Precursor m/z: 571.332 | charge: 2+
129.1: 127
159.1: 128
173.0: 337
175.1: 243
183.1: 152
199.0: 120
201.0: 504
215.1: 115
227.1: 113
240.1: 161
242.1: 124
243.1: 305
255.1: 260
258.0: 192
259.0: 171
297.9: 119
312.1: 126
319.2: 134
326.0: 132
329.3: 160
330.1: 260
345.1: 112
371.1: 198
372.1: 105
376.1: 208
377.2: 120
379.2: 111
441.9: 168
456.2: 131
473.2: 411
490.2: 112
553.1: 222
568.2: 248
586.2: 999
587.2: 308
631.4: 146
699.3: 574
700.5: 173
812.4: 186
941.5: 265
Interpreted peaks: y1+ = 175.1, y2+ = 345.1, y4+ = 586.2, y5+ = 699.3, y6+ = 812.4, y7+ = 941.5, b2+ = 201.0, b3+ = 330.1, b3-H2O+ = 312.1, a2+ = 173.0, y4+ M+1 = 587.2, y5+ M+1 = 700.5
First choice: EAEILAK[Acetyl]K[Acetyl]R - confident
PTMs: acetylation on K7 and acetylation on K8; Formula: C50H88N14O16; Intensity explained: 47%; Measured neutral mass: 1140.649 Da

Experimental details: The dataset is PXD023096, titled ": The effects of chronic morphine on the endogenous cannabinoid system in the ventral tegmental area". The sample was sourced from Rattus norvegicus. Sample conditions: strain: Sprague Dawley; material: ventral tegmental area tissue; extract: RIPA lysate, SDS-PAGE in-gel trypsin digest. MS/MS acquired on Orbitrap Fusion Lumos. Fragments were measured at unit resolution, so match them within 0.5 m/z.